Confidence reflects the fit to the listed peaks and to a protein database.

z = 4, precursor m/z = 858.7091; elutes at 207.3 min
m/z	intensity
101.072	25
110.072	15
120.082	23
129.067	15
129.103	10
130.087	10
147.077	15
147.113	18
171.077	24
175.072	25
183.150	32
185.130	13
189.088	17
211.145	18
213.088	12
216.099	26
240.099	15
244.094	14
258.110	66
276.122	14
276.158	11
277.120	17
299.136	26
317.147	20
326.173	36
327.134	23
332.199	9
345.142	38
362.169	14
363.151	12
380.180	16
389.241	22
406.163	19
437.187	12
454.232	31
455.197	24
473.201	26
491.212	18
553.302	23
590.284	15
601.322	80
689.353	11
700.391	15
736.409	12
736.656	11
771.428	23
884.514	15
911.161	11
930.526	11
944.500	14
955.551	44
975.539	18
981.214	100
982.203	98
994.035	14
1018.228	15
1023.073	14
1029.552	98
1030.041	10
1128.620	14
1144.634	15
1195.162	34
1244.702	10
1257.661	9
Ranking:
1) SSTSQPLDQVTGSVWNLGRLNHVAIAVPDLEK 99%
Monoisotopic mass: 3430.7845 Da | Protein match: Methylmalonyl-CoA epimerase, mitochondrial (MCEE, Q96PE7) | Protein's organism: Homo sapiens | Residues the ladder does not order: P6-L7, D8-Q9, G12-V14, W15-V23, P28-D29
Peaks accounted for: {"101.072": "imm(Q)", "110.072": "imm(H)", "129.103": "y1-H2O", "130.087": "y1-NH3", "147.077": "a2", "147.113": "y1", "171.077": "internal-ST-H2O", "175.072": "b2", "183.150": "internal-PL-CO", "185.130": "internal-AI", "189.088": "internal-ST", "211.145": "internal-PL", "213.088": "internal-PD", "216.099": "internal-SQ", "244.094": "internal-DQ", "258.110": "b3-H2O", "276.122": "b3", "276.158": "y2", "299.136": "internal-TSQ-H2O", "317.147": "internal-TSQ", "326.173": "internal-PLD", "345.142": "b4-H2O", "363.151": "b4", "389.241": "y3", "454.232": "internal-QPLD", "473.201": "b5-H2O", "491.212": "b5", "553.302": "internal-PLDQV", "601.322": "y5", "700.391": "y6", "771.428": "y7", "884.514": "y8", "911.161": "y25+++", "944.500": "b27+++", "955.551": "y9", "981.214": "y27+++", "1023.073": "y18++", "1144.634": "y21++", "1195.162": "y22++", "1244.702": "y23++"}

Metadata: Source species: Homo sapiens. The sample: method: Q Exactive, LC-MS/MS. The peptide ions were fragmented by HCD.